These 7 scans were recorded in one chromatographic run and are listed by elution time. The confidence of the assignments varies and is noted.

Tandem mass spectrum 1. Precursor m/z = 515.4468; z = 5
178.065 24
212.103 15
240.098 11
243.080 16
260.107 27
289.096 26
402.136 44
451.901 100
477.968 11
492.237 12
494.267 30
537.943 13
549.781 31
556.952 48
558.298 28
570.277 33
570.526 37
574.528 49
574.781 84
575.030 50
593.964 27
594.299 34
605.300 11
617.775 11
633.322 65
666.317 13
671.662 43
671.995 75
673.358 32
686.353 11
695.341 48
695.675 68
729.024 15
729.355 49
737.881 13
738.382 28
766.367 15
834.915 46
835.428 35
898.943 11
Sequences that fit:
1. VC[Carbamidomethyl]QTADTQGHEHQTTRRSFNAK selected as M+1 (0.70)
2. VC[Carbamidomethyl]Q[Deamidated]TADTQGHEHQTTRRSFNAK (0.10)
3. VC[Carbamidomethyl]QTADTQ[Deamidated]GHEHQTTRRSFNAK (0.05)
From protein: Zinc finger protein Rlf (RLF, Q13129)
Fragment annotation for the leading candidate:
* 260.107 = b2
* 537.943 = y13 3+
* 556.952 = y14 3+
* 633.322 = y16 3+
* 671.662 = y17 3+
* 671.995 = y17 3+ M+1
* 673.358 = y11 2+
* 695.341 = y18 3+
* 695.675 = y18 3+ M+1
* 729.024 = y19 3+
* 729.355 = y19 3+ M+1
* 737.881 = y12 2+
* 738.382 = y12 2+ M+1
* 834.915 = y14 2+
* 898.943 = y15 2+

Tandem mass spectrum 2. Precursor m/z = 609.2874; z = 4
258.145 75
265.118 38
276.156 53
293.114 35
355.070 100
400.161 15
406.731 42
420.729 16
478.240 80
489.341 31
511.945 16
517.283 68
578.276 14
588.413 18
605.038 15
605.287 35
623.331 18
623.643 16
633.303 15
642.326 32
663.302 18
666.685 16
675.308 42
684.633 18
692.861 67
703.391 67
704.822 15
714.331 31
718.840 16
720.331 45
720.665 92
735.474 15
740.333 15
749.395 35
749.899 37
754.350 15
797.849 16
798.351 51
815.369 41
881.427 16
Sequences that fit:
1. SIRFAAGHDAEGSHSHVHFDEK (0.90)
Chemical formula: C105H152N34O34
Error: -0.2 ppm
From protein: Adipose-secreted signaling protein (ADISSP, Q9GZN8)
Fragment annotation:
* 258.145 = y2-H2O
* 276.156 = y2
* 400.161 = HFD internal
* 420.729 = b8 2+
* 478.240 = b9 2+
* 578.276 = b11 2+
* 605.038 = p-NH3 4+
* 605.287 = p-NH3 4+ M+1
* 675.308 = y5
* 703.391 = b7
* 704.822 = y12 2+
* 718.840 = b14 2+
* 720.331 = b20 3+
* 720.665 = b20 3+ M+1
* 740.333 = y13 2+
* 797.849 = y14 2+

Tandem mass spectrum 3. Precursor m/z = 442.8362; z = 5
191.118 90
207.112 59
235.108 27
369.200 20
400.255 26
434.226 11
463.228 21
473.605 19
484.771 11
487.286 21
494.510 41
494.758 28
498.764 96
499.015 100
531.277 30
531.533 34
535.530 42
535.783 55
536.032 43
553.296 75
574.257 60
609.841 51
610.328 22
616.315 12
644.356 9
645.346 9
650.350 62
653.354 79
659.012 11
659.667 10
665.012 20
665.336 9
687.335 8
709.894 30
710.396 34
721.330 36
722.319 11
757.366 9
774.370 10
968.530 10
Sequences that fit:
1. AFSRDSQLSLHQRLHTGEK (0.90)
Chemical formula: C94H152N32O30
Error: +4.2 ppm
From protein: Zinc finger protein 420 (ZNF420, Q8TAQ5)
Fragment annotation:
* 191.118 = a2
* 369.200 = y9 3+
* 434.226 = y4
* 473.605 = y12 3+
* 484.771 = y8 2+
* 553.296 = b10 2+
* 609.841 = y10 2+
* 644.356 = y11-H2O 2+
* 653.354 = y11 2+
* 709.894 = y12 2+
* 710.396 = y12 2+ M+1
* 968.530 = y8

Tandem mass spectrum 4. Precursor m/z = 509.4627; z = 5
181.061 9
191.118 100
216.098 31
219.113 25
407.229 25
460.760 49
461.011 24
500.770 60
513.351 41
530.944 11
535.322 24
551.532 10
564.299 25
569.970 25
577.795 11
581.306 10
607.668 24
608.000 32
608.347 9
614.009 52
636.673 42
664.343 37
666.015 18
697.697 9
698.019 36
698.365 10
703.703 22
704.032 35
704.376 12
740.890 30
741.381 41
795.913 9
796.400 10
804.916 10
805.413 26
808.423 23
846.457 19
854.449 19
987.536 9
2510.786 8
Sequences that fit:
1. AFSQNSSLVQHERIHTGDKPYK selected as M+1 (0.90)
Chemical formula: C111H172N34O35
From protein: Zinc finger protein 8 (ZNF8, P17098)
Fragment annotation:
* 191.118 = a2
* 219.113 = b2
* 407.229 = y3
* 535.322 = y4
* 569.970 = y14 3+
* 607.668 = y15 3+
* 608.000 = y15 3+ M+1
* 636.673 = y16 3+
* 703.703 = y18 3+
* 704.032 = y18 3+ M+1
* 740.890 = y12 2+
* 795.913 = y13-H2O 2+
* 796.400 = y13-NH3 2+
* 804.916 = y13 2+
* 805.413 = y13 2+ M+1
* 808.423 = y7
* 854.449 = y14 2+

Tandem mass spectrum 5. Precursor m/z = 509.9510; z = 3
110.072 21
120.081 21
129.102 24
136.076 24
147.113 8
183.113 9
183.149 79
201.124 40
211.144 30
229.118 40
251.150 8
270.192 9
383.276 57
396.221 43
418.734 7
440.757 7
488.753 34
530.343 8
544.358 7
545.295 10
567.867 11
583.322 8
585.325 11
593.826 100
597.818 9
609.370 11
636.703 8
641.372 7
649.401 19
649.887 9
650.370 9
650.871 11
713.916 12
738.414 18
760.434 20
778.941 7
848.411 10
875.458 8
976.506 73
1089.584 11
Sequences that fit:
1. EVIPITDSELRQK (0.85)
2. EVIPITN[Deamidated]SELRQK (0.05)
Chemical formula: C66H114N18O23
Error: +0.5 ppm
Fragment annotation for the leading candidate:
* 129.102 = y1-H2O
* 147.113 = y1
* 183.149 = IP-CO internal
* 201.124 = a2
* 211.144 = IP internal
* 229.118 = b2
* 270.192 = LR internal
* 396.221 = y10 3+
* 488.753 = y8 2+
* 544.358 = y4
* 545.295 = y9 2+
* 593.826 = y10 2+
* 641.372 = y11-H2O 2+
* 650.370 = y11 2+
* 650.871 = y11 2+ M+1
* 760.434 = y6
* 875.458 = y7
* 976.506 = y8
* 1089.584 = y9

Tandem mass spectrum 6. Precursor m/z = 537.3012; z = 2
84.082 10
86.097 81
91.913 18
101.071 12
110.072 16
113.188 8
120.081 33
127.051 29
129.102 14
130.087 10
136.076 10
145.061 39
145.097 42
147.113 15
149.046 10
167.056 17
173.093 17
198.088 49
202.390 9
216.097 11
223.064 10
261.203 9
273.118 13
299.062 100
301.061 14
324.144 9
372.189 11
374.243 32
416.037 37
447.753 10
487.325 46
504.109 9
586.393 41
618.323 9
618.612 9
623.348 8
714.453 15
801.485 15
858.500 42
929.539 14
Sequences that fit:
1. [Carbamyl]-TAGSQVINLK (0.99)
Chemical formula: C45H80N14O16
Error: +0.2 ppm
From protein: Zinc finger protein 532 (ZNF532, Q9HCE3)
Fragment annotation:
* 84.082 = immonium K-NH3
* 86.097 = immonium L/I
* 101.071 = immonium Q
* 129.102 = y1-H2O
* 130.087 = y1-NH3
* 145.061 = b1
* 147.113 = y1
* 198.088 = b2-H2O
* 216.097 = b2
* 273.118 = b3
* 372.189 = GSQV internal
* 374.243 = y3
* 487.325 = y4
* 586.393 = y5
* 714.453 = y6
* 801.485 = y7
* 858.500 = y8
* 929.539 = y9

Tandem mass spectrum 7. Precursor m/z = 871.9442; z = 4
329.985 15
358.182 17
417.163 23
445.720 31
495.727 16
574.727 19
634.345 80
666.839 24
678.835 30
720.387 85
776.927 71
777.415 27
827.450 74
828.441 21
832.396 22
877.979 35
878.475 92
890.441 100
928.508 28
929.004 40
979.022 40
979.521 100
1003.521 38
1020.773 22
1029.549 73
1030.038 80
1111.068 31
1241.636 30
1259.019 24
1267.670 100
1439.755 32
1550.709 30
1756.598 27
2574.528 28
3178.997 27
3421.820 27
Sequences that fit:
1. PAHLLQDDISSSYTTTTTITAPPSRVLQNGGDK (0.90)
Chemical formula: C149H242N42O54
Error: -0.1 ppm
From protein: Stearoyl-CoA desaturase (SCD, O00767)
Fragment annotation:
* 445.720 = b8 2+
* 634.345 = y12 2+
* 720.387 = y14 2+
* 776.927 = y15 2+
* 827.450 = y16 2+
* 877.979 = y17 2+
* 890.441 = b8
* 928.508 = y18 2+
* 929.004 = y18 2+ M+1
* 979.022 = y19 2+
* 1003.521 = b9
* 1029.549 = y20 2+
* 1111.068 = y21 2+
* 1241.636 = y24 2+
* 1267.670 = y12
* 1439.755 = y14

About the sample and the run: Material from Homo sapiens was analysed. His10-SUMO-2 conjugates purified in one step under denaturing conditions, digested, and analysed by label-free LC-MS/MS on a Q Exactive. Sample details: strain: U2OS; extract: His10-SUMO-2 conjugate purification (denaturing). Proteins were subjected to digestion with trypsin. Frag. method: HCD.